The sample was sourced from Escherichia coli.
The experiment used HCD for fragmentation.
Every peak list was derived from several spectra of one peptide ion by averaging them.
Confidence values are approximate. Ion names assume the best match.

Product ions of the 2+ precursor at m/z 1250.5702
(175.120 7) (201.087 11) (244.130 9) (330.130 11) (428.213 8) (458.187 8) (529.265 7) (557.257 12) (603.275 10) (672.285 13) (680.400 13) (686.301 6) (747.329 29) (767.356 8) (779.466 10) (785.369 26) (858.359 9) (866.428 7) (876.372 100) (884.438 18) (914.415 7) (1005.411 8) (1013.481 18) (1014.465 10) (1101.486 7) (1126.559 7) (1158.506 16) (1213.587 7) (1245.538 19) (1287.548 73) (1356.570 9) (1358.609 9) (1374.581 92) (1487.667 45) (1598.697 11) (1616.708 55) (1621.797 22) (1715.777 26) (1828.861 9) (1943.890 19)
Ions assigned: 175.120 is y1, 876.372 is y5, 1005.411 is y6, 1287.548 is y9, 1374.581 is y10, 1487.667 is y11, 1616.708 is y12, 1715.777 is y13, 1828.861 is y14, 1943.890 is y15, 201.087 is b2, 330.130 is b3, 458.187 is b5, 557.257 is b6, 672.285 is b7, 785.369 is b8, 884.438 is b9, 1013.481 is b10, 1126.559 is b11, 1213.587 is b12, 1356.570 is y10-H2O, 1598.697 is y12-H2O, 767.356 is b8-H2O, 866.428 is b9-H2O, 529.265 is a6
Ranked matches: {"AEEAGVDLVEISPNAEPPVC(+305.07)R": "99%"}
Monoisotopic mass: 2499.1258 Da
Share of listed intensity explained: 77%
Bond coverage: 13 of 20
From protein: Translation initiation factor IF-3 (infC, P0A707)
Residues the ladder does not order: A1-E2, A4-G5, P13-A15, P17-C20